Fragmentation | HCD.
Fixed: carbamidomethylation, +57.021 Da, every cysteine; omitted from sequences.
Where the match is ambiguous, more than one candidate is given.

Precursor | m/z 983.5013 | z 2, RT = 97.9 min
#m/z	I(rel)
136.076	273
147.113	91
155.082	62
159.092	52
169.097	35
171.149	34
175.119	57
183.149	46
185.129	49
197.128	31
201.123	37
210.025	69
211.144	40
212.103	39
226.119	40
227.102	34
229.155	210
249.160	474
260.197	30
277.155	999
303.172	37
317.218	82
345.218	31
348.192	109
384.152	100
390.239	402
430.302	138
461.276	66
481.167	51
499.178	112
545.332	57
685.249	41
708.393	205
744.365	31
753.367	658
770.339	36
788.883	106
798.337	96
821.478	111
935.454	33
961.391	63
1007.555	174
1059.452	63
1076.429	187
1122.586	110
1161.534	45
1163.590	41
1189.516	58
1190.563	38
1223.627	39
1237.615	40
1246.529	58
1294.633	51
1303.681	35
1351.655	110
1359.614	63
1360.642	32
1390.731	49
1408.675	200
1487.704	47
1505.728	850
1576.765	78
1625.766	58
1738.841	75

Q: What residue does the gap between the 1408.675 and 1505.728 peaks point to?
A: gap=97.053; residue=proline (P); residue mass=97.053

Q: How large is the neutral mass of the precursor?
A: Mass (neutral) 1964.988 Da, computed as (m/z − 1.00728) × 2.

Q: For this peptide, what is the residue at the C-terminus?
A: It is lysine (K).

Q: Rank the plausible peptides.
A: LYLAPGGGDDWIYDLGIK
Conf.: confident
Alternatives: none found

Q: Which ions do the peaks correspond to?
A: 277.155 = b2; 1505.728 = y14; 753.367 = y14++; 249.160 = a2; 390.239 = b3; 136.076 = imm(Y); 708.393 = y6; 1408.675 = y13; 1007.555 = y8; 430.302 = y4; 499.178 = internal PGGGDD; 821.478 = y7; 1351.655 = y12; 1122.586 = y9; 348.192 = internal YLA; 788.883 = y15++; 384.152 = internal PGGGD; 147.113 = y1; 317.218 = y3; 1576.765 = y15; 461.276 = b4; 155.082 = internal PG; 545.332 = y5; 159.092 = imm(W); 1294.633 = y11; 185.129 = internal LA; 1487.704 = y14-H2O; 1237.615 = y10; 226.119 = internal APG; 212.103 = internal PGG; 169.097 = internal AP; 744.365 = y14-H2O++; 260.197 = y2

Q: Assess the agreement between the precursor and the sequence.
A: From the calculated m/z, 983.5015, an error of -0.2 ppm follows.